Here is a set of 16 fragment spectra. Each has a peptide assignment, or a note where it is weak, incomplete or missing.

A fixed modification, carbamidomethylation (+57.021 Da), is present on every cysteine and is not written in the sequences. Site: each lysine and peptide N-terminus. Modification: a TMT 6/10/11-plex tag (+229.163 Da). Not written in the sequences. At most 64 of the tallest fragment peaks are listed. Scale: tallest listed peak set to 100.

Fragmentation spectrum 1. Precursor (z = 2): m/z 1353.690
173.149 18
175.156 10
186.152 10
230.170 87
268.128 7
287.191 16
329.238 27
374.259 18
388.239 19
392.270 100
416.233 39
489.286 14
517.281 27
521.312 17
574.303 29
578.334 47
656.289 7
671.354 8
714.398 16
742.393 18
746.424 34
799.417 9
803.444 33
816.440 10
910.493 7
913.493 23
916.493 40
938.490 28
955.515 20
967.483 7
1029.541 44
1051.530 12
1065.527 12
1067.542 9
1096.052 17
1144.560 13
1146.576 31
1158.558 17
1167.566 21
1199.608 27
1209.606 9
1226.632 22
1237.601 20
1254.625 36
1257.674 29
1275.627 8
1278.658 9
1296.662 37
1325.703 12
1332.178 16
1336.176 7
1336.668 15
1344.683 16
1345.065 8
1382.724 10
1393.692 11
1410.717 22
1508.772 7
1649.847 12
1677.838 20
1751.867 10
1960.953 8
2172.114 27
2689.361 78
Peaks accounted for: none
Hits: unidentified

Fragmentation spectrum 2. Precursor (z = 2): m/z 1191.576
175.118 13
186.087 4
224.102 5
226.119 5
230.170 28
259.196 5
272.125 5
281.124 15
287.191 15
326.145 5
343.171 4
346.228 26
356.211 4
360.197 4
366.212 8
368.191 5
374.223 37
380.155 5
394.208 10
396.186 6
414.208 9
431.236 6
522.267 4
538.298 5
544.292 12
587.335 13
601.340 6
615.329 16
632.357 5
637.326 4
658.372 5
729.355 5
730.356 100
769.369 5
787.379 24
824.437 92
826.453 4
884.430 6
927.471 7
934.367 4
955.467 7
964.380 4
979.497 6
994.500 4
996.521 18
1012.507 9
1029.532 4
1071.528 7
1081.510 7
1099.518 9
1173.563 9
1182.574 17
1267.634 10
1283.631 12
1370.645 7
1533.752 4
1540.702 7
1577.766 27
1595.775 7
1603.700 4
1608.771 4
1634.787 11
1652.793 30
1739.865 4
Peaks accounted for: 175.12 -> y1, 186.09 -> int(QG), 226.12 -> int(GPA), 230.17 -> tag ion, 259.20 -> a1, 272.13 -> int(P[+15.9949]GT), 287.19 -> b1, 343.17 -> y3-NH3, 346.23 -> a2, 356.21 -> b2-H2O, 360.20 -> y3, 374.22 -> b2, 414.21 -> y4-NH3, 431.24 -> y4, 544.29 -> b4, 587.34 -> a5, 601.34 -> y6, 615.33 -> b5, 730.36 -> b6, 769.37 -> b7-H2O, 787.38 -> b7, 884.43 -> b8, 927.47 -> a9, 955.47 -> b9, 1071.53 -> a11, 1081.51 -> b11-H2O, 1099.52 -> b11, 1182.57 -> precursor-H2O^2+, 1283.63 -> y13, 1370.65 -> b14, 1540.70 -> b16, 1577.77 -> y17-H2O, 1595.78 -> y17, 1634.79 -> y18-H2O, 1652.79 -> y18
Hits:
- GSP[+15.9949]GADGPAGSP[+15.9949]GTP[+15.9949]GP[+15.9949]QGIAGQR - 75%

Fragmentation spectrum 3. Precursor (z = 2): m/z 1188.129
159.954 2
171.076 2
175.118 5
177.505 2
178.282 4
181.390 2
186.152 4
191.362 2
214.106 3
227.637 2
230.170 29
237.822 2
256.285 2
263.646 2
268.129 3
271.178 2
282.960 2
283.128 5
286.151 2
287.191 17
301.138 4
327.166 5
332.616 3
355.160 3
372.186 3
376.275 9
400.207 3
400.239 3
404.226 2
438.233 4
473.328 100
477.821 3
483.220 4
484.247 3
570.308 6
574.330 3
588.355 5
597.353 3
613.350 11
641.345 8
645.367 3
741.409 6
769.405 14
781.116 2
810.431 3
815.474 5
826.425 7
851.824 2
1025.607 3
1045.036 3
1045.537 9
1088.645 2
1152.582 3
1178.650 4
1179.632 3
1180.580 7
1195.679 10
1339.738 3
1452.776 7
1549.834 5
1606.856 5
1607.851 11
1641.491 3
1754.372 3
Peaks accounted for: 175.12 -> y1, 230.17 -> tag ion, 268.13 -> int(GPP[+15.9949]), 286.15 -> y3-NH3, 287.19 -> b1, 355.16 -> int(P[+15.9949]P[+15.9949]GA), 400.24 -> b2, 404.23 -> y4, 438.23 -> int(P[+15.9949]GPLG), 483.22 -> int(P[+15.9949]P[+15.9949]GAQ), 570.31 -> b4, 574.33 -> y6, 613.35 -> a5, 641.35 -> b5, 645.37 -> y7, 741.41 -> a6, 769.41 -> b6, 815.47 -> y9, 826.43 -> b7, 1025.61 -> y11, 1045.04 -> y23^2+, 1152.58 -> a11, 1178.65 -> y13-NH3, 1180.58 -> b11, 1195.68 -> y13, 1339.74 -> y15, 1452.78 -> y16, 1549.83 -> y17, 1606.86 -> y18
Hits:
- GP[+15.9949]P[+15.9949]GAQGPP[+15.9949]GSP[+15.9949]GPLGIAGLTGAR - 75%

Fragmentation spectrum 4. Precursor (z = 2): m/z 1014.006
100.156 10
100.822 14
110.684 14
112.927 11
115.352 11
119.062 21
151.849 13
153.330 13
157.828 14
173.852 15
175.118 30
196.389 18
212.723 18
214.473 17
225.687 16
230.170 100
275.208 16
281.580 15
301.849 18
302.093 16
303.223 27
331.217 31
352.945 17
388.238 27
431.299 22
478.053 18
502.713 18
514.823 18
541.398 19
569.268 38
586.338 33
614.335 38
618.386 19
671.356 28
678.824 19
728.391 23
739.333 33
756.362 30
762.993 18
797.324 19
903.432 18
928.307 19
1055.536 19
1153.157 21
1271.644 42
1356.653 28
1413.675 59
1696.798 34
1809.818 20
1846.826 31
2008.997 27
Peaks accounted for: 175.12 -> y1, 230.17 -> tag ion, 303.22 -> a1, 331.22 -> b1, 388.24 -> b2, 569.27 -> y5-NH3, 586.34 -> a4, 614.34 -> b4, 671.36 -> b5, 678.82 -> y13^2+, 739.33 -> y7-NH3, 756.36 -> y7, 903.43 -> y8, 1271.64 -> b11, 1356.65 -> y13, 1413.68 -> y14, 1696.80 -> y17
Hits:
- TGPEGP[+15.9949]P[+15.9949]GLGFP[+15.9949]GP[+15.9949]P[+15.9949]GQR - 35%

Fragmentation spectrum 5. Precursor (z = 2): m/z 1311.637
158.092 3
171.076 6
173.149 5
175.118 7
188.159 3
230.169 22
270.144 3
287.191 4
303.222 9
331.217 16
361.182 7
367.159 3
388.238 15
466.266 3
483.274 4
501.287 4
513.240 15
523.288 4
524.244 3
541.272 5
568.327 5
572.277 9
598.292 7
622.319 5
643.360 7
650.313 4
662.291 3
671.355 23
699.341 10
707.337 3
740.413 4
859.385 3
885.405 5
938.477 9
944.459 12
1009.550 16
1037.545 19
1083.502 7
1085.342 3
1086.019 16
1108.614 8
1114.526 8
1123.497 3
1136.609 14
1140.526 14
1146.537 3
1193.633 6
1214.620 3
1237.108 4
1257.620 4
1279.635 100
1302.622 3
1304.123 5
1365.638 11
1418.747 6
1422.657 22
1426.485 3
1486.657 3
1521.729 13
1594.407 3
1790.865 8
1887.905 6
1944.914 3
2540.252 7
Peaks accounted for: 158.09 -> y1-NH3, 175.12 -> y1, 230.17 -> tag ion, 270.14 -> int(P[+15.9949]GV), 303.22 -> a1, 331.22 -> b1, 361.18 -> y3, 388.24 -> b2, 466.27 -> int(PP[+15.9949]GVV), 483.27 -> b3-H2O, 501.29 -> b3, 523.29 -> int(PP[+15.9949]GVVG), 541.27 -> y5-CH4SO, 598.29 -> y6-CH4SO, 643.36 -> a5, 662.29 -> y6, 671.36 -> b5, 699.34 -> y7-CH4SO, 885.41 -> y9-CH4SO, 938.48 -> b8, 1009.55 -> a9, 1037.55 -> b9, 1083.50 -> y11-CH4SO, 1108.61 -> a10, 1114.53 -> y24-CH4SO^2+, 1136.61 -> b10, 1140.53 -> y12-CH4SO, 1146.54 -> y24^2+, 1193.63 -> b11, 1279.64 -> precursor-CH4SO^2+, 1302.62 -> precursor-H2O^2+, 1365.64 -> y14-CH4SO, 1418.75 -> b13, 1422.66 -> y15-CH4SO, 1486.66 -> y15, 1521.73 -> y16-CH4SO, 1790.87 -> y19-CH4SO, 1887.91 -> y20-CH4SO
Hits:
- TGP[+15.9949]P[+15.9949]GPP[+15.9949]GVVGPQGPTGETGPM[+15.9949]GER - 45%
- TGP[+15.9949]P[+15.9949]GPP[+15.9949]GVVGPQGPTGETGP[+15.9949]MGER - 25%

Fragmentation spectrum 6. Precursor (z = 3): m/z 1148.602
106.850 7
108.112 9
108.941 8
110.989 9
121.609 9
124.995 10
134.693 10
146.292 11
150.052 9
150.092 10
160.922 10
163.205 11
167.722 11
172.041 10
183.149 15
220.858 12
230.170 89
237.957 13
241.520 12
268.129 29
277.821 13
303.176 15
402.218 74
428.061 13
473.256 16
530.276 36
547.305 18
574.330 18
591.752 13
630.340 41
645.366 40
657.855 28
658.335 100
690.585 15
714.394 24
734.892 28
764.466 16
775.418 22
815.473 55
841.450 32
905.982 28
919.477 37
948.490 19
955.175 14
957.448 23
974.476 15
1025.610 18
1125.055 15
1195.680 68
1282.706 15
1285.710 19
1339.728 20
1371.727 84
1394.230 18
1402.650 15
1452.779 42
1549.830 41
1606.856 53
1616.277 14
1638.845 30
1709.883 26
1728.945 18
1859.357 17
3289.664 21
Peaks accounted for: 230.17 -> tag ion, 268.13 -> int(GPP[+15.9949]), 303.18 -> y3, 402.22 -> b2, 473.26 -> b3, 530.28 -> b4, 574.33 -> y6, 630.34 -> a5, 645.37 -> y7, 657.86 -> b9^2+, 658.34 -> b5, 714.39 -> int(P[+15.9949]GEKG), 734.89 -> b11^2+, 775.42 -> y17^2+, 815.47 -> y9, 919.48 -> b15^2+, 957.45 -> b8, 1025.61 -> y11, 1125.06 -> b20^2+, 1195.68 -> y13, 1282.71 -> y14, 1339.73 -> y15, 1371.73 -> b10, 1452.78 -> y16, 1549.83 -> y17, 1606.86 -> y18, 1638.85 -> b13, 1709.88 -> b14
Hits:
- GDAGQP[+15.9949]GEKGPP[+15.9949]GAQGPP[+15.9949]GSP[+15.9949]GPLGIAGLTGAR - 70%

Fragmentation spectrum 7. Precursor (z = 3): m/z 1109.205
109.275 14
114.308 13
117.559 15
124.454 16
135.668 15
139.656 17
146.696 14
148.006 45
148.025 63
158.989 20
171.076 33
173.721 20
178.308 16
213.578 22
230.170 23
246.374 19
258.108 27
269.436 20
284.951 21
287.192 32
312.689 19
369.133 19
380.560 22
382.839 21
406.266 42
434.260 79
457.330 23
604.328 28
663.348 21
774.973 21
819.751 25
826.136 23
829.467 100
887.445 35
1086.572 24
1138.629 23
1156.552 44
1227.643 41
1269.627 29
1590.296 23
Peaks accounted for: 230.17 -> tag ion, 258.11 -> int(P[+15.9949]GS), 287.19 -> b1, 406.27 -> a2, 434.26 -> b2, 604.33 -> b4, 829.47 -> y7, 887.45 -> b7, 1156.55 -> b10, 1227.64 -> y11, 1269.63 -> b11
Hits:
- GFP[+15.9949]GP[+15.9949]P[+15.9949]GPDGLP[+15.9949]GSM[+15.9949]GPP[+15.9949]GTPSVDHGFLVTR - 25%
- GFP[+15.9949]GP[+15.9949]P[+15.9949]GPDGLP[+15.9949]GSMGP[+15.9949]P[+15.9949]GTPSVDHGFLVTR - 10%

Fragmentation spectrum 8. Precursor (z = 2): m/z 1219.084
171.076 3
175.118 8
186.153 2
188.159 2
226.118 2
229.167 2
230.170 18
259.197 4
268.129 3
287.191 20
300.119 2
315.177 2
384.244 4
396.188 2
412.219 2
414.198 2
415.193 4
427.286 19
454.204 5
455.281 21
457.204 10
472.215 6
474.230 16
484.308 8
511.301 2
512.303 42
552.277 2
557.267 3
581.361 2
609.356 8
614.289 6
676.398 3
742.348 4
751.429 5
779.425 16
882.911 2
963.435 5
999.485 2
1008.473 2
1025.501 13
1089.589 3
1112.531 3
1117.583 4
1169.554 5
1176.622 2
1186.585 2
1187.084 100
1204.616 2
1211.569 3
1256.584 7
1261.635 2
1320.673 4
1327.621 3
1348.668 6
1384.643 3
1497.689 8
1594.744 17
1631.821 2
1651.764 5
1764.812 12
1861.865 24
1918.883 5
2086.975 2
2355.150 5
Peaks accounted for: 175.12 -> y1, 226.12 -> int(PAG), 230.17 -> tag ion, 259.20 -> a1, 268.13 -> int(GPP[+15.9949]), 287.19 -> b1, 300.12 -> int(P[+15.9949]GE), 384.24 -> b2, 412.22 -> int(P[+15.9949]GLQ), 427.29 -> a3, 455.28 -> b3, 457.20 -> y4-NH3, 474.23 -> y4, 484.31 -> a4, 512.30 -> b4, 557.27 -> y5-CH4SO, 581.36 -> a5, 609.36 -> b5, 614.29 -> y6-CH4SO, 742.35 -> y7-CH4SO, 751.43 -> a7, 779.43 -> b7, 963.44 -> y20^2+, 1025.50 -> y10-CH4SO, 1089.59 -> a11, 1112.53 -> y11-CH4SO, 1117.58 -> b11, 1169.55 -> y12-CH4SO, 1176.62 -> a12, 1187.08 -> precursor-CH4SO^2+, 1204.62 -> b12, 1256.58 -> y13-CH4SO, 1261.64 -> b13, 1320.67 -> a14, 1327.62 -> y14-CH4SO, 1348.67 -> b14, 1384.64 -> y15-CH4SO, 1497.69 -> y16-CH4SO, 1594.74 -> y17-CH4SO, 1631.82 -> b17, 1651.76 -> y18-CH4SO, 1764.81 -> y19-CH4SO, 1861.87 -> y20-CH4SO, 1918.88 -> y21-CH4SO, 2086.98 -> y23-CH4SO
Hits:
- GPAGPP[+15.9949]GPP[+15.9949]GASGSP[+15.9949]GLQGM[+15.9949]P[+15.9949]GER - 70%

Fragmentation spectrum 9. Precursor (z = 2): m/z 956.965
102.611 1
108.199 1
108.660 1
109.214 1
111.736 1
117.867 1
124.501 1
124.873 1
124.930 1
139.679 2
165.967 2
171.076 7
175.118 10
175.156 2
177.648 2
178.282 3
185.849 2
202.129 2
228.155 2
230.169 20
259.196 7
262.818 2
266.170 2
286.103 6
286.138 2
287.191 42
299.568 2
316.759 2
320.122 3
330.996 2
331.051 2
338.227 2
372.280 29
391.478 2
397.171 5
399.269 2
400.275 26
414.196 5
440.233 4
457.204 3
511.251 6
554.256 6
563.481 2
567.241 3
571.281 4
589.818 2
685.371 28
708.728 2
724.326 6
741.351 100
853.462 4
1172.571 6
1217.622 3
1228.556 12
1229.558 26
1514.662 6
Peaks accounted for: 171.08 -> int(P[+15.9949]G), 175.12 -> y1, 230.17 -> tag ion, 259.20 -> a1, 286.10 -> int(P[+15.9949]GD), 287.19 -> b1, 320.12 -> int(FGD), 372.28 -> a2, 397.17 -> int(PP[+15.9949]GE), 400.28 -> b2, 457.20 -> y9^2+, 554.26 -> y5-NH3, 567.24 -> int(P[+15.9949]GPP[+15.9949]GE), 571.28 -> y5, 685.37 -> b5, 724.33 -> y7-NH3, 741.35 -> y7, 853.46 -> b7, 1172.57 -> b10, 1228.56 -> y12
Hits:
- GIP[+15.9949]GDPAFGDP[+15.9949]GPP[+15.9949]GER - 70%
- GIP[+15.9949]GDPAFGDP[+15.9949]GP[+15.9949]PGER - 5%

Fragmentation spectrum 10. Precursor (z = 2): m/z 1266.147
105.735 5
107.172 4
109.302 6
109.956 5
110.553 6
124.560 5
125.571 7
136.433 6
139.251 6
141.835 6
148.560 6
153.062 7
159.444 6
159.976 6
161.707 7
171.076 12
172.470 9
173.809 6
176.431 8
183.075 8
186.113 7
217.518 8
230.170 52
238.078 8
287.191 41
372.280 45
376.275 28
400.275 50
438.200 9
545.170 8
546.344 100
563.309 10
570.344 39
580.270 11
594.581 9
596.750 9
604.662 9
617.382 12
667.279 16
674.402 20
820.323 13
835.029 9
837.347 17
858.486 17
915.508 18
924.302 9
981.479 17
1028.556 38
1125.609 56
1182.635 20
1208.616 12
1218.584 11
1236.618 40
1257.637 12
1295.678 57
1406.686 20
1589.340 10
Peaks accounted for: 171.08 -> int(P[+15.9949]G), 230.17 -> tag ion, 287.19 -> b1, 372.28 -> a2, 376.28 -> y1, 400.28 -> b2, 438.20 -> int(P[+15.9949]GPP[+15.9949]G), 546.34 -> y3, 570.34 -> b4, 617.38 -> y4, 674.40 -> y5, 858.49 -> y7, 915.51 -> y8, 981.48 -> y19^2+, 1028.56 -> y9, 1125.61 -> y10, 1182.64 -> y11, 1208.62 -> a11, 1236.62 -> b11, 1257.64 -> precursor-NH3^2+, 1295.68 -> y12, 1406.69 -> b13
Hits:
- GLP[+15.9949]GPP[+15.9949]GNNGNP[+15.9949]GPP[+15.9949]GPSGAP[+15.9949]GK - 70%

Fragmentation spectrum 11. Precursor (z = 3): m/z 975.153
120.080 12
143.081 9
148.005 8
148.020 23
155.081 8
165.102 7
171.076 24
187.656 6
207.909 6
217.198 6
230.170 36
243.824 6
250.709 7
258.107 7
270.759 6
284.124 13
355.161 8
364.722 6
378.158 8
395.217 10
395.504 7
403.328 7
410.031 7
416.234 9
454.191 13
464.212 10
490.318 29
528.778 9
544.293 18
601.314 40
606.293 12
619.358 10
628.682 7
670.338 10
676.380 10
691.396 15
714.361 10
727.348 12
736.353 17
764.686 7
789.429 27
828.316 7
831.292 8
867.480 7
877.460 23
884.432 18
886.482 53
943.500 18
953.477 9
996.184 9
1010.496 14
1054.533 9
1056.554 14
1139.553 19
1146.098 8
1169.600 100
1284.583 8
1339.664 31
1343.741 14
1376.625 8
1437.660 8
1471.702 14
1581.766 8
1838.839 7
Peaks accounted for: 120.08 -> imm. F, 143.08 -> int(GP[+15.9949]-CO), 155.08 -> int(GP), 171.08 -> int(GP[+15.9949]), 230.17 -> tag ion, 258.11 -> int(EQ), 284.12 -> int(GP[+15.9949]P[+15.9949]), 395.22 -> y6^2+, 416.23 -> b2, 454.19 -> int(P[+15.9949]GP[+15.9949]P[+15.9949]G), 490.32 -> y3, 528.78 -> y9^2+, 544.29 -> b3, 601.31 -> b4, 619.36 -> y4, 670.34 -> y12^2+, 676.38 -> y5, 714.36 -> b5, 789.43 -> y6, 884.43 -> b7, 886.48 -> y7, 943.50 -> y8, 1056.55 -> y9, 1139.55 -> b10, 1169.60 -> y10, 1339.66 -> y12, 1471.70 -> b13
Hits:
- GEQGP[+15.9949]P[+15.9949]GPTGFQGLP[+15.9949]GP[+15.9949]P[+15.9949]GPP[+15.9949]GEGGK - 75%

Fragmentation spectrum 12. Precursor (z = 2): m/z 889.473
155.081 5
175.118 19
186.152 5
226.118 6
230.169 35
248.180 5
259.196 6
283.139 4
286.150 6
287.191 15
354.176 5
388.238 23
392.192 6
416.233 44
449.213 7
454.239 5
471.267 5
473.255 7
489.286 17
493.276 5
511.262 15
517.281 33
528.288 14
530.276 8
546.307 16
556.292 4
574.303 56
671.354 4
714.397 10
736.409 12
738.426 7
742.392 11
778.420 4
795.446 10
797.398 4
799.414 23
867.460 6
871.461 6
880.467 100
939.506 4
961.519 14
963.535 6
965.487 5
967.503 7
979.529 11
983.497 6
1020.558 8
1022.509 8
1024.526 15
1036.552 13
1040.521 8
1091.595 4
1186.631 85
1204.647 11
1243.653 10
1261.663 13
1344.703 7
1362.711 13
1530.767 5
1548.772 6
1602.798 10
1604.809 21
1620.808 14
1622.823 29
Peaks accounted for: none
Hits: none found

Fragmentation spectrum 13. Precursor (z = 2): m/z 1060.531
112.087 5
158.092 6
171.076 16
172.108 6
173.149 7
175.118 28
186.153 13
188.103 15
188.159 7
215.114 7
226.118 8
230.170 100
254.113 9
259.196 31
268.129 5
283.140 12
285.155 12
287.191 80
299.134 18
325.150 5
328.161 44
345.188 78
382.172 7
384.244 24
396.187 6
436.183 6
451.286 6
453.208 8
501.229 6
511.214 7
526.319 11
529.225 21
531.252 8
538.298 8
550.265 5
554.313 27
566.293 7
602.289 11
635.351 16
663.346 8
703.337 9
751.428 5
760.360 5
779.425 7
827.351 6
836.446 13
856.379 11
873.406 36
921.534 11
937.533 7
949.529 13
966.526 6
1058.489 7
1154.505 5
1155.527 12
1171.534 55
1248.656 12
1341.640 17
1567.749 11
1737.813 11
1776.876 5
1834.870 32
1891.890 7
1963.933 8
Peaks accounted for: 112.09 -> imm. R-NH3, 158.09 -> y1-NH3, 171.08 -> int(P[+15.9949]G), 175.12 -> y1, 215.11 -> y2-NH3, 226.12 -> int(PQ), 230.17 -> tag ion, 259.20 -> a1, 268.13 -> int(PP[+15.9949]G), 283.14 -> int(GPQ), 287.19 -> b1, 299.13 -> int(P[+15.9949]GQ), 328.16 -> y3-NH3, 345.19 -> y3, 384.24 -> b2, 396.19 -> int(P[+15.9949]GPQ), 453.21 -> int(P[+15.9949]GPQG), 526.32 -> a4, 529.23 -> int(P[+15.9949]GTAGE), 531.25 -> y5, 550.27 -> int(PP[+15.9949]GPQG), 554.31 -> b4, 566.29 -> int(P[+15.9949]GPQGL), 602.29 -> y6, 703.34 -> y7, 751.43 -> a6, 760.36 -> y8, 779.43 -> b6, 836.45 -> b7, 856.38 -> y9-NH3, 873.41 -> y9, 921.53 -> a8, 949.53 -> b8, 1058.49 -> y11, 1154.51 -> y12-NH3, 1171.53 -> y12, 1341.64 -> y14
Hits:
- GPP[+15.9949]GPQGLP[+15.9949]GQP[+15.9949]GTAGEP[+15.9949]GR - 75%

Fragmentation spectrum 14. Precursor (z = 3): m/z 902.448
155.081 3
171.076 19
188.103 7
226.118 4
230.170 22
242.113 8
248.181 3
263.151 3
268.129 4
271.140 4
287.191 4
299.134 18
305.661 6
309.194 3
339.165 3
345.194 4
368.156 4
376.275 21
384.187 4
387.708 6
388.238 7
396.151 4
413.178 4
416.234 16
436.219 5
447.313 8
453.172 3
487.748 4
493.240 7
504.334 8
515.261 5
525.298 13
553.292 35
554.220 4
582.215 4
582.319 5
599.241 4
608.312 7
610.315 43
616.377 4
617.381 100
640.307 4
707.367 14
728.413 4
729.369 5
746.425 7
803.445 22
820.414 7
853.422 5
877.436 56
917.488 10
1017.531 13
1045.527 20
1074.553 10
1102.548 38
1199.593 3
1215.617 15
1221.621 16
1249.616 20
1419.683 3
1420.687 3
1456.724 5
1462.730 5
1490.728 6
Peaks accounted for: 155.08 -> int(GP), 171.08 -> int(P[+15.9949]G), 226.12 -> int(GPA), 230.17 -> tag ion, 242.11 -> int(P[+15.9949]GA), 268.13 -> int(GPP[+15.9949]), 287.19 -> b1, 299.13 -> int(P[+15.9949]GQ), 305.66 -> b4^2+, 309.19 -> y4^2+, 339.17 -> int(P[+15.9949]GPA), 376.28 -> y1, 388.24 -> a2, 413.18 -> int(P[+15.9949]GQN), 416.23 -> b2, 436.22 -> int(PP[+15.9949]GPA), 447.31 -> y2, 487.75 -> b8^2+, 493.24 -> int(PP[+15.9949]GPAG), 504.33 -> y3, 525.30 -> a3, 553.29 -> b3, 582.32 -> a4, 599.24 -> int(P[+15.9949]GQNGE), 608.31 -> y10^2+, 610.32 -> b4, 617.38 -> y4, 707.37 -> b5, 728.41 -> y5-H2O, 746.43 -> y5, 803.45 -> y6, 820.41 -> b6, 877.44 -> b7, 917.49 -> y7, 1017.53 -> a9, 1045.53 -> b9, 1074.55 -> a10, 1102.55 -> b10, 1215.62 -> y10, 1221.62 -> a11, 1249.62 -> b11, 1419.68 -> b13, 1420.69 -> b13 isotope, 1456.72 -> y13, 1462.73 -> a14, 1490.73 -> b14
Hits:
- GEHGPP[+15.9949]GPAGFP[+15.9949]GAP[+15.9949]GQNGEP[+15.9949]GAK - 75%

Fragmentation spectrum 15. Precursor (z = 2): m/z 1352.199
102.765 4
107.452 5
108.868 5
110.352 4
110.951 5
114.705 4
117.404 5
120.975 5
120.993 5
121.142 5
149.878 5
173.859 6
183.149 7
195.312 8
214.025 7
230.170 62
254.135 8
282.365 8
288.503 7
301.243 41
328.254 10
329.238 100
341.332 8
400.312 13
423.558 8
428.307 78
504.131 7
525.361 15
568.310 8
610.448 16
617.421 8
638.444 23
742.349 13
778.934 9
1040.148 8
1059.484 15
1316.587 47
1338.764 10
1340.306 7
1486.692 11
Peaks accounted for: 230.17 -> tag ion, 301.24 -> a1, 329.24 -> b1, 400.31 -> a2, 428.31 -> b2, 525.36 -> b3, 610.45 -> a4, 638.44 -> b4, 742.35 -> y7, 1059.48 -> y10, 1316.59 -> y13, 1486.69 -> y15
Hits:
- VVPLP[+15.9949]GPP[+15.9949]GAAGLP[+15.9949]GSP[+15.9949]GFP[+15.9949]GPQGDR - 30%

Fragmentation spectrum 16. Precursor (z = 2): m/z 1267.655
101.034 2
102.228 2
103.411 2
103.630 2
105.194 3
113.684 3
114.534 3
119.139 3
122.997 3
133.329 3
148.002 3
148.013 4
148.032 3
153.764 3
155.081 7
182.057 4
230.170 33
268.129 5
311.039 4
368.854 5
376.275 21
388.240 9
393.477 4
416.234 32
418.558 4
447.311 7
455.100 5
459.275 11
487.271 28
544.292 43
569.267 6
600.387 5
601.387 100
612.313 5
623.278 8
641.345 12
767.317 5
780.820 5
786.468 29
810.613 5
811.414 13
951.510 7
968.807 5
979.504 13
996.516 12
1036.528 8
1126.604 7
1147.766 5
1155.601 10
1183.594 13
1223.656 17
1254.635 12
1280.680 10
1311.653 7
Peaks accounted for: 155.08 -> int(GP), 230.17 -> tag ion, 268.13 -> int(GPP[+15.9949]), 376.28 -> y1, 388.24 -> a2, 416.23 -> b2, 447.31 -> y2, 459.28 -> a3, 487.27 -> b3, 544.29 -> b4, 601.39 -> y4, 641.35 -> b5, 786.47 -> y6, 811.41 -> b7, 951.51 -> a9, 979.50 -> b9, 1036.53 -> b10, 1126.60 -> y10, 1155.60 -> a11, 1183.59 -> b11, 1223.66 -> y11, 1254.64 -> b12, 1280.68 -> y12, 1311.65 -> b13
Hits:
- GEAGPP[+15.9949]GPAGFAGPPGADGQPGAK - 75%

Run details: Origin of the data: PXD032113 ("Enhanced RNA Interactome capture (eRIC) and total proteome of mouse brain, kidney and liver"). The sample was prepared from Mus musculus. Digest: trypsin. MS used: Orbitrap Fusion Lumos.